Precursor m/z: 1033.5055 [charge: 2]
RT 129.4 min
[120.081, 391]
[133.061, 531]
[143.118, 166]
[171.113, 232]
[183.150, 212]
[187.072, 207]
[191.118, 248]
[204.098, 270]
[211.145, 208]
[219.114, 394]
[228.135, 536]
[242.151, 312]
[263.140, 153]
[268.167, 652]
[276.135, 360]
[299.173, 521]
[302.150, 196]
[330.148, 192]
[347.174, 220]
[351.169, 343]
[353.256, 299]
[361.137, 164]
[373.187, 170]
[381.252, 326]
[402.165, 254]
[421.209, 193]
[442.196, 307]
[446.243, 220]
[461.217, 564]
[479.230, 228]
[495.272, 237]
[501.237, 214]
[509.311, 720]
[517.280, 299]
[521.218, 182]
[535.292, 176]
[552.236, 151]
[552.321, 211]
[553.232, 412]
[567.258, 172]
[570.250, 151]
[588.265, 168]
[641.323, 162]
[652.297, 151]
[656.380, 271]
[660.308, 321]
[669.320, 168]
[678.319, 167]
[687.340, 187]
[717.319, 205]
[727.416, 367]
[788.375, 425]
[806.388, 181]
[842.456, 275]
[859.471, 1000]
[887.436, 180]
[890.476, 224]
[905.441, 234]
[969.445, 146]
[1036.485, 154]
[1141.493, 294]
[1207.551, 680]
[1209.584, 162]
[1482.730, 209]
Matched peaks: immonium F = 120.081, y1 = 133.061, y2-NH3 = 187.072, y2 = 204.098, b2 = 228.135, internal PLG = 268.167, internal GLQ = 299.173, internal QFA = 347.174, y3 = 351.169, internal TGDS = 361.137, internal PLGL = 381.252, internal QTGD = 402.165, internal GLQF = 446.243, y4-H2O = 461.217, y4 = 479.230, b5 = 501.237, internal PLGLQ = 509.311, b6-H2O = 570.250, b6 = 588.265, internal PLGLQF = 656.380, b7-H2O = 669.320, b7 = 687.340, y8-NH3 = 842.456, y8 = 859.471, b9-H2O = 887.436, b9 = 905.441, b10 = 1036.485, b12 = 1207.551
Rank 1: VQTGDSVFAMGNPLGLQFAN (99%)
Mods: none; Share of listed intensity explained: 54%; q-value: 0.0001; Termini: one end was not made by the enzyme

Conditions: Organism of origin: Staphylococcus aureus. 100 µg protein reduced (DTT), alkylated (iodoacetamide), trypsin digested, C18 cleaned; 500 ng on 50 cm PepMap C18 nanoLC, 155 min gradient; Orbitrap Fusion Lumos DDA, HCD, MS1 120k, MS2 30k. Digestion was done with trypsin. The instrument used was Orbitrap Fusion Lumos.